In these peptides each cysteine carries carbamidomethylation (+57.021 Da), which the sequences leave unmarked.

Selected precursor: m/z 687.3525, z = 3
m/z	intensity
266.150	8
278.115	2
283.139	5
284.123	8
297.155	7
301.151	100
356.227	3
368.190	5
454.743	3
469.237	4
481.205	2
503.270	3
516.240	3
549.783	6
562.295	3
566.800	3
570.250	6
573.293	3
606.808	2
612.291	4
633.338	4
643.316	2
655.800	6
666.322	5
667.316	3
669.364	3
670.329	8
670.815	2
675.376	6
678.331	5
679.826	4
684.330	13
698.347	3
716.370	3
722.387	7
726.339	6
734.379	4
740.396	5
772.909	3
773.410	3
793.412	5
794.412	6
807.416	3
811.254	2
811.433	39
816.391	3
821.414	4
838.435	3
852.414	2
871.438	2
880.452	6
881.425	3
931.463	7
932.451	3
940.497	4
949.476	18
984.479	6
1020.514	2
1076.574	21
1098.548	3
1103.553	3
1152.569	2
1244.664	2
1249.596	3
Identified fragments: 266.15 (internal APP), 283.14 (y3-H2O), 284.12 (y3-NH3), 297.16 (internal PAQ), 301.15 (y3), 356.23 (b3), 368.19 (internal APAQ), 454.74 (b9^2), 469.24 (internal KNPE), 503.27 (b10^2), 516.24 (y5), 562.30 (internal PPAPAQ), 669.36 (b6), 670.33 (y7-H2O), 722.39 (b15^2), 740.40 (b7), 772.91 (b16^2), 773.41 (b16^2 isotope), 793.41 (b8-H2O), 794.41 (b8-NH3), 807.42 (b17-H2O^2), 811.43 (b8), 816.39 (y8), 871.44 (b18-H2O^2), 880.45 (b18^2), 984.48 (y10), 1076.57 (b11), 1152.57 (y12), 1244.66 (b13), 1249.60 (y13)
Ranked matches:
  LKNPESAAPPAPAQATSQPGQ, probability 0.99
PTMs: none; Calculated mass: 2059.0334 Da; Intensity explained: 65%; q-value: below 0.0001; Protein match: Uncharacterized protein (MXAN_4024, Q1D570); Position in protein: 308-328; Taxon: Myxococcus xanthus; Neutral mass: 2059.036 Da

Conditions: The biological material was derived from Myxococcus xanthus DK 1622. Conditions of this sample: strain: DK1622 background; material: cells. Digestion was done with trypsin. Fragmentation was carried out by HCD, with Orbitrap Exploris 480 as the instrument.